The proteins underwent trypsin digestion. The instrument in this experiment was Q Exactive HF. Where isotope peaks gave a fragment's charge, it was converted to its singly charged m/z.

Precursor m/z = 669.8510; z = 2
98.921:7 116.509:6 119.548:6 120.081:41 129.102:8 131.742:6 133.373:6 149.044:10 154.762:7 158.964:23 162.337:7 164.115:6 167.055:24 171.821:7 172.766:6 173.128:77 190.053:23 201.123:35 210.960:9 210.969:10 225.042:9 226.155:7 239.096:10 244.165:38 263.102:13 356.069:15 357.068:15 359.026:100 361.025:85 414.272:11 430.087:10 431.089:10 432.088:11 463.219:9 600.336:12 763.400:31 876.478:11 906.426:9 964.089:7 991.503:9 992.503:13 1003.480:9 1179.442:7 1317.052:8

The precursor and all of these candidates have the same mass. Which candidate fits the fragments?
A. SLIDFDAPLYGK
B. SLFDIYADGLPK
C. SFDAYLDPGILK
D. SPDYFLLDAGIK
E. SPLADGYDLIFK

B; SLFDIYADGLPK. A count of matched b and y ions gives 2 for A, 8 for B, 0 for C, 0 for D and 0 for E.

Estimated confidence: very high
Annotated peaks:
173.128,a(2)+
120.081,imm F
244.165,y(2)+
201.123,b(2)+
763.400,y(7)+
600.336,y(6)+
876.478,y(8)+
414.272,y(4)+
991.503,y(9)+
463.219,b(4)+
129.102,y(1)-H2O+
226.155,y(2)-H2O+